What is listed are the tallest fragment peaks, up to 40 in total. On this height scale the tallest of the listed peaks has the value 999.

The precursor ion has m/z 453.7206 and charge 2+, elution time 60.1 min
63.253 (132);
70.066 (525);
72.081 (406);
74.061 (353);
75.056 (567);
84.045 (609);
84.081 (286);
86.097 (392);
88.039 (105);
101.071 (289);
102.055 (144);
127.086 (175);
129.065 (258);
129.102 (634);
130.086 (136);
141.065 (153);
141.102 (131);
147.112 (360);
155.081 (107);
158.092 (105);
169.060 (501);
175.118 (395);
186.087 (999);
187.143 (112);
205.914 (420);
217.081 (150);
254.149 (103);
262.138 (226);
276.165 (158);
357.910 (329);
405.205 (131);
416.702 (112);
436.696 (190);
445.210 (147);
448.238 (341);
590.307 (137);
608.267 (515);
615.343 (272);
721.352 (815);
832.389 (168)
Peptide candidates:
1. GQLC[Carbamidomethyl]SVDK | 99%
PTMs: carbamidomethylation on C4; Elemental formula: C36H63N11O14S; Calculated monoisotopic mass: 905.4277 Da; Mass error: -1.1 ppm; Cleavages seen: 5 of 7; Precursor neutral mass: 905.427 Da; Order not fixed by the main ion series: G1-Q2, S5-V6
Fragment annotation: immonium V at 72.081; immonium Q-NH3 at 84.045; immonium K-NH3 at 84.081; immonium L/I at 86.097; immonium D at 88.039; immonium Q at 101.071; y1-H2O at 129.102; y1-NH3 at 130.086; y1 at 147.112; a2 at 158.092; b2-NH3 at 169.060; b2 at 186.087; y2 at 262.138; precursor-NH3++ at 445.210; y4 at 448.238; y5 at 608.267; y6 at 721.352; y7-NH3 at 832.389

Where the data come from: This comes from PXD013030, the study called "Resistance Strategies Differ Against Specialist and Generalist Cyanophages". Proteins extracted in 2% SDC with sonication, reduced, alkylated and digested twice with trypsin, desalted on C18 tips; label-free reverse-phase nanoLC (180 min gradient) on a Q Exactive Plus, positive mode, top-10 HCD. Conditions of this sample: organism: Synechococcus; treatment: cyanophage infection. Protease: trypsin. Fragmentation mode: HCD.